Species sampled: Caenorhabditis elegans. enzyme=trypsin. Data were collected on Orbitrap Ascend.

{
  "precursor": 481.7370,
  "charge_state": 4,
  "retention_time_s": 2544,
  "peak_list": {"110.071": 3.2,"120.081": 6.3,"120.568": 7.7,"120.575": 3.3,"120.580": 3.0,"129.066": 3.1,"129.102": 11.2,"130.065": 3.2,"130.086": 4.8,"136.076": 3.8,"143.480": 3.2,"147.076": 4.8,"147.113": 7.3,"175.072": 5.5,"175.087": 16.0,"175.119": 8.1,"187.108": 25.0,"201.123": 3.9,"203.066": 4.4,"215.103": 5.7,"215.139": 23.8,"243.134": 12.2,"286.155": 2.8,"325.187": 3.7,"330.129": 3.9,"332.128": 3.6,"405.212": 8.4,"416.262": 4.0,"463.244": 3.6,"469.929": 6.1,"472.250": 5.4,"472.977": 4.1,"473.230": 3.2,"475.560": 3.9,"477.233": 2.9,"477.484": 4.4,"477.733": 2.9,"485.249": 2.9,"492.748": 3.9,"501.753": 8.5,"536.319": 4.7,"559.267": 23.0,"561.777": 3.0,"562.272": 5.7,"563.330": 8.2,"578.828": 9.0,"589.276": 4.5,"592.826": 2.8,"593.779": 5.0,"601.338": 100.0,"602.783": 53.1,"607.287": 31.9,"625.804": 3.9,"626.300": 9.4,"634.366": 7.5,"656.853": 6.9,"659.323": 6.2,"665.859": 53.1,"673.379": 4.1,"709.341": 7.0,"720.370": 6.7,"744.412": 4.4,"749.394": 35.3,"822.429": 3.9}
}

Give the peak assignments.
147.113: y1 +K | 536.319: y4 +FNK | 673.379: y5 +H | 744.412: y6 +A | 501.753: y8++ +EE | 559.267: y9++ +D | 602.783: y10++ +S | 659.323: y11++ +L | 405.212: b3 +KFE | 607.287: b4 +W(+15.99) | 720.370: b5 +L | 129.102: y1-H2O | 130.086: y1-NH3 | 492.748: y8-H2O++ | 593.779: y10-H2O++ | 589.276: b4-H2O | 477.233: precursor-H2O++++ | 477.484: precursor-NH3++++ | 330.129: internal EEA | 110.071: immonium H | 120.081: immonium F | 477.733: precursor-NH3++++ iso1

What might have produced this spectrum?
  KFEW(+15.99)LSDEEAHFNKK	0.85

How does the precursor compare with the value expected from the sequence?
Theoretical m/z = 481.7363, thus error = +1.4 ppm.

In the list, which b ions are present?
b3, b4 and b5.

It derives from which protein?
Mitotic chromosome and X-chromosome-associated protein mix-1 (mix-1, Q09591), residues 952 to 966.